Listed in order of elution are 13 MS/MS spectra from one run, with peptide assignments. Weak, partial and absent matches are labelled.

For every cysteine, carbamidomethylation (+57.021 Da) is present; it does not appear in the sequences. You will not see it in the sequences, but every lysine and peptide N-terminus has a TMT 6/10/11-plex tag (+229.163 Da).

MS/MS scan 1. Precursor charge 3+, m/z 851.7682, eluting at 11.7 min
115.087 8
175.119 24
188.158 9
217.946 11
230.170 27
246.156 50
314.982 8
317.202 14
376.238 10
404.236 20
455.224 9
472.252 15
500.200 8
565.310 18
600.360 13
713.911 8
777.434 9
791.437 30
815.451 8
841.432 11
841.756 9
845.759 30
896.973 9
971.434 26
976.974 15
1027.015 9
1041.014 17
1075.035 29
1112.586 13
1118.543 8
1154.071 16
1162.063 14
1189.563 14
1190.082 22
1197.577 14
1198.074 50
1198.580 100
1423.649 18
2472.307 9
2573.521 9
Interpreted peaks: y1 +R = 175.12, y2 +A = 246.16, y4 +PE = 472.25, y8 = 971.43, y10 +VQ = 1198.58, y12 +PQ = 1423.65, y17++ = 976.97, y19++ +PV = 1075.04, y20++ +S = 1118.54, b1 +S = 317.20, b2 +S = 404.24, b4 +PV = 600.36, b6 +SQ = 815.45, b9++ +SAR = 565.31, b13++ = 791.44, b15++ +PN = 896.97, b17++ +CQ = 1041.01, b19++ +PE = 1154.07, y4-NH3 = 455.22, b9-NH3 = 1112.59, a2 = 376.24, p-NH3+++ = 845.76, cleaved tag = 230.17
Best candidate: SSPVSQSARPQVQPNCQPEAR with an M+1 precursor
Conf.: almost certain
Not ruled out: none
Calculated monoisotopic mass: 2551.2764 Da
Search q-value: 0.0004
Source protein: Centrosomal protein 170 (CEP170, A0A8V0Y6Y2)

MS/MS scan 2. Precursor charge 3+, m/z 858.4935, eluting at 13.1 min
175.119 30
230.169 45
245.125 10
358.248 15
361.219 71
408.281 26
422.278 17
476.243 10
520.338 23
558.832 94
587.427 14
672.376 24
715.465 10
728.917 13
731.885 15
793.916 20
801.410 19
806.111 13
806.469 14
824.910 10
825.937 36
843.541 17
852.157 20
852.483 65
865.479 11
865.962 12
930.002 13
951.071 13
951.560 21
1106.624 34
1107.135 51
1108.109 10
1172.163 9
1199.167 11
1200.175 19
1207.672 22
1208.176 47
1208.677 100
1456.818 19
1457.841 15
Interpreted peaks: y1 +R = 175.12, y3 +VS = 361.22, y4 +D = 476.24, y6 +PV = 672.38, y8++ +SK = 558.83, y12++ = 731.89, y15++ +PVA = 865.48, b1 +K = 587.43, b2++ +Q = 358.25, b3 +Q = 843.54, b3++ = 422.28, b5++ +PV = 520.34, b10 = 1456.82, b10++ = 728.92, b12++ +SK = 951.07, b15++ +PVD = 1106.62, y2-NH3 = 245.13, p-H2O+++ = 852.16, p-NH3+++ = 852.48, cleaved tag = 230.17, b15++ M+1 = 1107.14
Best candidate: KQQPVAGSSDSKPVDVSR with an M+1 precursor
Conf.: almost certain
Not ruled out: none
Calculated monoisotopic mass: 2571.4589 Da
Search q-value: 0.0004
Source protein: Aminoacyl tRNA synthetase complex interacting multifunctional protein 1 (AIMP1, A0A8V0XU23)

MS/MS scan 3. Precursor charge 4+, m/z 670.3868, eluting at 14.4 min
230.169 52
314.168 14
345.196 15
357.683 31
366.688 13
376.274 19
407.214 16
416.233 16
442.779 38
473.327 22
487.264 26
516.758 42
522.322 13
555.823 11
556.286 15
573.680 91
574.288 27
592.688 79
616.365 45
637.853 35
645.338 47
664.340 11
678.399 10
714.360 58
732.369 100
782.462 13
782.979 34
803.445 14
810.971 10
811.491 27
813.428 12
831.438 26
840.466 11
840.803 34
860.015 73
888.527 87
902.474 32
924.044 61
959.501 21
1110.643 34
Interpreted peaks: y6++ = 442.78, y8 +PE = 1110.64, y8++ = 555.82, y10++ +PK = 782.98, y10+++ = 522.32, y11++ +G = 811.49, y12++ +P = 860.02, y12+++ = 573.68, y13++ +G = 888.53, y13+++ = 592.69, y14++ +A = 924.04, y14+++ = 616.37, y16+++ +SV = 678.40, b1 +D = 345.20, b2 +A = 416.23, b3 +A = 487.26, b5 +SA = 645.34, b6 +S = 732.37, b7 +V = 831.44, b8 +A = 902.47, b9 +G = 959.50, b4-H2O = 556.29, b6-H2O = 714.36, b7-H2O = 813.43, a7 = 803.45, cleaved tag = 230.17
Best candidate: DAASASVAGPGPKPEASPKPR with an M+1 precursor
Conf.: almost certain
Not ruled out: none
Calculated monoisotopic mass: 2676.5167 Da
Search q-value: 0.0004
Source protein: IST1 homolog (IST1, A0A8V0XXX2)

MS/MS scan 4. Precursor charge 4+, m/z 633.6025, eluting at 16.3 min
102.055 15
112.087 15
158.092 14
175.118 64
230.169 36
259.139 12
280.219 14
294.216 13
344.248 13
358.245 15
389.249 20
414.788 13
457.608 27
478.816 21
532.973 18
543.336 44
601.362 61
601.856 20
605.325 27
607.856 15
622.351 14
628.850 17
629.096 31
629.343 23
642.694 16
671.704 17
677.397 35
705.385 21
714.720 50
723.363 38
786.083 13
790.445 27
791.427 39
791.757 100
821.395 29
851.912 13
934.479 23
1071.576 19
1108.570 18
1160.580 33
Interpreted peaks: y1 +R = 175.12, y3 +LT = 389.25, y5 +SE = 605.33, y7 +SE = 821.40, y8 +L = 934.48, y10 +PE = 1160.58, y12++ +ER = 723.36, y14++ +QE = 851.91, b1++ +K = 294.22, b2++ +Q = 358.25, b3++ +L = 414.79, b4++ +Q = 478.82, b5++ +E = 543.34, b6++ +E = 607.86, b7+++ +R = 457.61, b9+++ +PE = 532.97, b12+++ +LSE = 642.69, b13+++ +S = 671.70, b14++ +E = 1071.58, b14+++ = 714.72, y1-NH3 = 158.09, y2-NH3 = 259.14, b7-NH3++ = 677.40, b9-NH3++ = 790.45, p-H2O++++ = 628.85, p-NH3++++ = 629.10, imm(E) = 102.06, imm(R-NH3) = 112.09, cleaved tag = 230.17, p-NH3++++ M+1 = 629.34
Best candidate: KQLQEERPELSESELTR with an M+1 precursor
Conf.: almost certain
Not ruled out: none
Calculated monoisotopic mass: 2529.3804 Da
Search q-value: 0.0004
Source protein: Nucleolar transcription factor 1 (UBTF, A0A8V1A889)

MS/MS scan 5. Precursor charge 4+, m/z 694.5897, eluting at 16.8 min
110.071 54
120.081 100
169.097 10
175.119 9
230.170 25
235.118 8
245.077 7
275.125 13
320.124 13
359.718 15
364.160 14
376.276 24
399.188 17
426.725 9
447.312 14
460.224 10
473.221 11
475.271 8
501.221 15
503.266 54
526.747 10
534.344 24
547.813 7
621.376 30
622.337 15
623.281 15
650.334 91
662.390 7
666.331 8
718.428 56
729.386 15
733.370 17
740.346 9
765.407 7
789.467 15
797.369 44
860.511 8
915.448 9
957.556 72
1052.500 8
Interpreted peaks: y1 +K = 376.28, y2 +A = 447.31, y3 +S = 534.34, y4 +S = 621.38, y5 +P = 718.43, y5++ = 359.72, y6 +A = 789.47, y7 +A = 860.51, y8 +P = 957.56, y9++ +H = 547.81, y12++ +PEH = 729.39, y16++ = 915.45, b3 +GSE = 503.27, b4 +F = 650.33, b5 +M(ox) = 797.37, b5-CH4SO = 733.37, a3 = 475.27, a4 = 622.34, internal-AP = 169.10, internal-HP = 235.12, internal-DE = 245.08, internal-HH = 275.13, internal-FGD = 320.12, internal-PEH = 364.16, internal-PEHH = 501.22, imm(H) = 110.07, imm(F) = 120.08, cleaved tag = 230.17
Best candidate: GSEFM(ox)FGDEAPEHHPAAPSSAK with an M+2 precursor
Conf.: almost certain
Not ruled out: none
Calculated monoisotopic mass: 2772.3219 Da
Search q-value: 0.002
Source protein: RRP12-like protein (RRP12, Q5ZKD5)

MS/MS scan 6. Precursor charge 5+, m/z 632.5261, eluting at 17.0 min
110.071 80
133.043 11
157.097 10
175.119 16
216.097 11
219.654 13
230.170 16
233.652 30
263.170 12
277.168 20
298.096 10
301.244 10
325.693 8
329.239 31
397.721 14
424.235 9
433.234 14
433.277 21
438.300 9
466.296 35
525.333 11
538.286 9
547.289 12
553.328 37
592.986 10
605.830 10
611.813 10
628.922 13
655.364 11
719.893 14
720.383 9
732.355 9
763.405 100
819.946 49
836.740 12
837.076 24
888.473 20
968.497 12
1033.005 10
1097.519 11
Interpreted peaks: y1 +R = 175.12, y5++ = 433.28, y8++ +TED = 605.83, y9++ +V = 655.36, y10++ +E = 719.89, y11++ +S = 763.41, y12++ +I = 819.95, y13++ +H = 888.47, y14++ +C = 968.50, y15++ +E = 1033.01, y16++ +E = 1097.52, y20+++ = 836.74, b1 +V = 329.24, b2 +H = 466.30, b2++ = 233.65, b3 +S = 553.33, b3++ = 277.17, b4++ +P = 325.69, b6++ +SG = 397.72, b7++ +A = 433.23, b9++ +VE = 547.29, b10++ +E = 611.81, b7-H2O++ = 424.24, b9-H2O++ = 538.29, a1 = 301.24, a2 = 438.30, a3 = 525.33, p-NH3^5 = 628.92, internal-SGA = 216.10, internal-CH = 298.10, imm(H) = 110.07, imm(C(cam)) = 133.04, cleaved tag = 230.17, y20+++ M+1 = 837.08
Best candidate: VHSPSGAVEECHISEVTEDKYAVR with an M+1 precursor
Conf.: almost certain
Not ruled out: none
Calculated monoisotopic mass: 3156.5916 Da
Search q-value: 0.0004
Source protein: Filamin (Q90WF1)

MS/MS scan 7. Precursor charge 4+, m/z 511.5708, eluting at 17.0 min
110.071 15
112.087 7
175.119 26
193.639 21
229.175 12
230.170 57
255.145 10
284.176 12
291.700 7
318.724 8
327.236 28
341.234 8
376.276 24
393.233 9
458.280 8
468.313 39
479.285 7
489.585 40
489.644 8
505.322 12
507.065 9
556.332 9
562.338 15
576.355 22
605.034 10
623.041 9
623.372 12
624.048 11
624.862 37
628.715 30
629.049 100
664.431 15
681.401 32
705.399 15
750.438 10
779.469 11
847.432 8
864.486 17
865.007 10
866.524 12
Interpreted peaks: y1 +K = 376.28, y2 +E = 505.32, y3 +A = 576.36, y4 +E = 705.40, y7++ +GKE = 624.86, y8++ +L = 681.40, y10++ +PV = 779.47, b1++ +R = 193.64, b3++ +VP = 291.70, b4++ +V = 341.23, b9+++ = 489.64, b11+++ +AE = 556.33, b2-NH3 = 468.31, b4-NH3 = 664.43, p-NH3++++ = 507.07, imm(R-NH3) = 112.09, cleaved tag = 230.17
Best candidate: RVPVLGKEEAEK with an M+1 precursor
Conf.: almost certain
Not ruled out: none
Calculated monoisotopic mass: 2041.2504 Da
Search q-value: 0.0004
Source protein: Leucine--tRNA ligase, cytoplasmic (LARS, A0A8V0Z3U7)

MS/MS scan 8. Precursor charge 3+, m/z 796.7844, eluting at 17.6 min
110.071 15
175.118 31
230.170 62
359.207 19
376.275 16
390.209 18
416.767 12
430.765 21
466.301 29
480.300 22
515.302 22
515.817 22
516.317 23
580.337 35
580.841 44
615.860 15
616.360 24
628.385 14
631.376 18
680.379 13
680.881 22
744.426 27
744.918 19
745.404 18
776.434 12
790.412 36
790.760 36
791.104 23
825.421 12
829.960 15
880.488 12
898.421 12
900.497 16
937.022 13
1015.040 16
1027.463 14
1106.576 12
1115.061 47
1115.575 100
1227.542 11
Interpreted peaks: y1 +K = 376.28, y5 = 776.43, y7++ +QK = 631.38, y9++ +PE = 744.43, y11++ +GN = 829.96, y12++ +T = 880.49, y13++ +L = 937.02, b3 +EGV = 515.30, b4 +L = 628.39, b7 +TGN = 900.50, cleaved tag = 230.17
Best candidate: EGVLTGNPEQKEEAAK with an M+1 precursor
Conf.: almost certain
Not ruled out: none
Calculated monoisotopic mass: 2386.3312 Da
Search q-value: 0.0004
Source protein: GCN1 activator of EIF2AK4 (GCN1, A0A8V0ZCN4)

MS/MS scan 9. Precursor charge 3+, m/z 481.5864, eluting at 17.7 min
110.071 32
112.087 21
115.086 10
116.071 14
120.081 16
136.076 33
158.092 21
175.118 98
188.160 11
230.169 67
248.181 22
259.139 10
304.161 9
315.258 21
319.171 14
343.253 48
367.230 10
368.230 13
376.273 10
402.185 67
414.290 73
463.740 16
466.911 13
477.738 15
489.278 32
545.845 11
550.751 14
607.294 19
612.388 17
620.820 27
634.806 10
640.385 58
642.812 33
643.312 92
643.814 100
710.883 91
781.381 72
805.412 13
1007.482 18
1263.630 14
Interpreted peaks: y1 +R = 175.12, y5 = 489.28, y7++ +YE(na) = 402.19, y10++ +APE = 550.75, b1 +L = 343.25, b2 +A = 414.29, b4 +PE = 640.39, y1-NH3 = 158.09, y2-NH3 = 259.14, a1 = 315.26, a4 = 612.39, imm(R-NH3) = 112.09, imm(Y) = 136.08, cleaved tag = 230.17
Best candidate: LAPEYEAAATR, carrying a sodium ion in place of a proton (+21.982 Da) at an undetermined site
Conf.: highly likely
Not ruled out: none
Source protein: Protein disulfide-isomerase A3 (PDIA3, Q8JG64)

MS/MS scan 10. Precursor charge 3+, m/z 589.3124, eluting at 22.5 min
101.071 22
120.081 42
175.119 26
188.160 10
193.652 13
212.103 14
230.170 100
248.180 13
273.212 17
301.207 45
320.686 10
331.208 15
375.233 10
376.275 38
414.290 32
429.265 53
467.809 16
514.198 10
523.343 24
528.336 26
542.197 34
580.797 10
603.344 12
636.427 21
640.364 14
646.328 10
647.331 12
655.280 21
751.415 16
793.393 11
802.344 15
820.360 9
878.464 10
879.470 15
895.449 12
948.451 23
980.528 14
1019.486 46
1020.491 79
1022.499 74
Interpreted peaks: y1 +R = 175.12, y3 +GV = 331.21, y5 +WE = 646.33, y6 +F = 793.39, b1 +A = 301.21, b2 +Q = 429.27, b4 +PN = 640.36, a1 = 273.21, imm(Q) = 101.07, imm(F) = 120.08, cleaved tag = 230.17, y5 M+1 = 647.33
Best candidate: AQPNQTTFWEGVR with an M+3 precursor
Conf.: almost certain
Not ruled out: none
Calculated monoisotopic mass: 1761.9001 Da
Source protein: Thymocyte nuclear protein 1 (THYN1, Q90679)

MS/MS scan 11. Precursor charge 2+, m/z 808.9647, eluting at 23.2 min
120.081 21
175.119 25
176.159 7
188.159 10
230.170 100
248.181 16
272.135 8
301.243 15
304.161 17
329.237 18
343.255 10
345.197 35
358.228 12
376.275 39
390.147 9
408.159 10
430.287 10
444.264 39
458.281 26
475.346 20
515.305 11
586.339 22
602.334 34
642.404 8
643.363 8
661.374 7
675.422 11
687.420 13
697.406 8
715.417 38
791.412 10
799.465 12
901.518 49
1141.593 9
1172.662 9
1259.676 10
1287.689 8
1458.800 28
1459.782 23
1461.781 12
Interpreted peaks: y1 +K = 376.28, y2 +V = 475.35, y4 +AE = 675.42, y6 +PE = 901.52, y9 +ASL = 1172.66, y10 +D = 1287.69, b1 +V = 329.24, b2 +D = 444.26, b3 +A = 515.31, b4 +S = 602.33, b5 +L = 715.42, b9 = 1141.59, b5-H2O = 697.41, a1 = 301.24, a5 = 687.42, p-H2O++ = 799.47, cleaved tag = 230.17
Best candidate: VDASLPEAEVK with an M+1 precursor
Conf.: highly likely
Not ruled out: none
Calculated monoisotopic mass: 1614.9234 Da
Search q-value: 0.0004
Source protein: AHNAK nucleoprotein 2 (AHNAK2, A0A8V0ZIT5)

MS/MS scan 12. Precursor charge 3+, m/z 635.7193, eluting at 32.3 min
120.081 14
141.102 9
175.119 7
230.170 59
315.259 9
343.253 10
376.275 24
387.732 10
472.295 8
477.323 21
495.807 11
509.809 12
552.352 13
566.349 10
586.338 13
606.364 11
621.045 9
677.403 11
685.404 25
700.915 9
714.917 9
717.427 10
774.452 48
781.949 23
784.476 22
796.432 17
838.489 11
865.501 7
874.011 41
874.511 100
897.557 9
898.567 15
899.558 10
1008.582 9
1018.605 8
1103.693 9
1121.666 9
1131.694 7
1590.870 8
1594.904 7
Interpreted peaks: -
Best candidate: unassigned

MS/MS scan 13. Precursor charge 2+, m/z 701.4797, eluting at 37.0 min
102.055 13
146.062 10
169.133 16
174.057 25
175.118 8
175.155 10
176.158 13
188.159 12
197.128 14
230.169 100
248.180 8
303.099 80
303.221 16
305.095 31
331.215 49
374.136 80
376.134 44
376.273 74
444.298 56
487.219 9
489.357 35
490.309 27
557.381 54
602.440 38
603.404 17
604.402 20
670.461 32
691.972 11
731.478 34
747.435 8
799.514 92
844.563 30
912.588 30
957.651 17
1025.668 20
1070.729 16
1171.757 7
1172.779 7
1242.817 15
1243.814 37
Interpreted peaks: y1 +K = 376.27, y2 +L = 489.36, y3 +L = 602.44, y4 +E = 731.48, y5 +L = 844.56, y6 +L = 957.65, y7 +L = 1070.73, b1 +T = 331.22, b2 +L = 444.30, b3 +L = 557.38, b4 +L = 670.46, b5 +E = 799.51, b6 +L = 912.59, b7 +L = 1025.67, a1 = 303.22, p-H2O++ = 691.97, imm(E) = 102.06, cleaved tag = 230.17
Best candidate: TLLLELLK with an M+1 precursor
Conf.: almost certain
Not ruled out: none
Calculated monoisotopic mass: 1399.9420 Da
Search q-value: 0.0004
Source protein: ArfGAP with dual PH domains 2 (ADAP2, A0A1D5P437)

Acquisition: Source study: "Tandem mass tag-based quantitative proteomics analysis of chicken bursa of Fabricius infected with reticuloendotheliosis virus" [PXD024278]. Source species: Gallus gallus. Sample details: strain: specific-pathogen-free chicken; material: bursa of Fabricius; fraction: 5. The peptides result from digestion with trypsin. Note that the data were acquired on Q Exactive Plus with HCD fragmentation.